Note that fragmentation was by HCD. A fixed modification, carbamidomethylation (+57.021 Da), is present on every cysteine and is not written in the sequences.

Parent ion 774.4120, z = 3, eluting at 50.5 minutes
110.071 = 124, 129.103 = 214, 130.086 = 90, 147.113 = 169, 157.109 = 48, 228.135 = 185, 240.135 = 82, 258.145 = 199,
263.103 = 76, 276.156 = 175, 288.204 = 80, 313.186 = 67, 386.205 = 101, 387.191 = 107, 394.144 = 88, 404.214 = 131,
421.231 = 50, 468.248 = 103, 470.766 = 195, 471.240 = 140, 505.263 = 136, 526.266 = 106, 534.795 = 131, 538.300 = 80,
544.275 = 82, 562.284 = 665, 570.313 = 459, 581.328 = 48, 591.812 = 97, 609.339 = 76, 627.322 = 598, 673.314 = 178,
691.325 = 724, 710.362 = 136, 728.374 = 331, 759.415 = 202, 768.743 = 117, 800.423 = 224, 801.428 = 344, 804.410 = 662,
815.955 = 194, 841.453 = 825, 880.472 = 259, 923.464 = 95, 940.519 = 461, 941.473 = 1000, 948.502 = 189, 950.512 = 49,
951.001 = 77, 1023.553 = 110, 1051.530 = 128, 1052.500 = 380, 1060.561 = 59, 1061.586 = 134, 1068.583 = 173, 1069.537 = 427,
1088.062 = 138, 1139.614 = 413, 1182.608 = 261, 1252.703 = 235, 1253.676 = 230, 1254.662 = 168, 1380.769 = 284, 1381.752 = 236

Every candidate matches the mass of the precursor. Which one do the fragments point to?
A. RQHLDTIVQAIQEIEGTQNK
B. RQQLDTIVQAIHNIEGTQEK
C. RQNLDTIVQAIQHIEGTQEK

Answer: C

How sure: confident
Marked peaks: 147.113 is y1 +K | 276.156 is y2 +E | 404.214 is y3 +Q | 505.263 is y4 +T | 562.284 is y5 +G | 691.325 is y6 +E | 804.410 is y7 +I | 941.473 is y8 +H | 471.240 is y8 2+ | 1069.537 is y9 +Q | 1182.608 is y10 +I | 591.812 is y10 2+ | 627.322 is b5 | 728.374 is b6 +T | 841.453 is b7 +I | 421.231 is b7 2+ | 940.519 is b8 +V | 470.766 is b8 2+ | 1068.583 is b9 +Q | 534.795 is b9 2+ | 1139.614 is b10 +A | 570.313 is b10 2+ | 1252.703 is b11 +I | 1380.769 is b12 +Q | 759.415 is b13 2+ +H | 815.955 is b14 2+ +I | 880.472 is b15 2+ +E | 1088.062 is b19 2+ | 129.103 is y1-H2O | 130.086 is y1-NH3 | 258.145 is y2-H2O | 386.205 is y3-H2O | 387.191 is y3-NH3 | 544.275 is y5-H2O | 673.314 is y6-H2O | 923.464 is y8-H2O | 1052.500 is y9-NH3 | 526.266 is y9-H2O 2+ | 710.362 is b6-H2O | 950.512 is b17-H2O 2+ | 951.001 is b17-NH3 2+ | 768.743 is p-NH3 3+ | 228.135 is int NL | 313.186 is int QAI | 110.071 is immonium H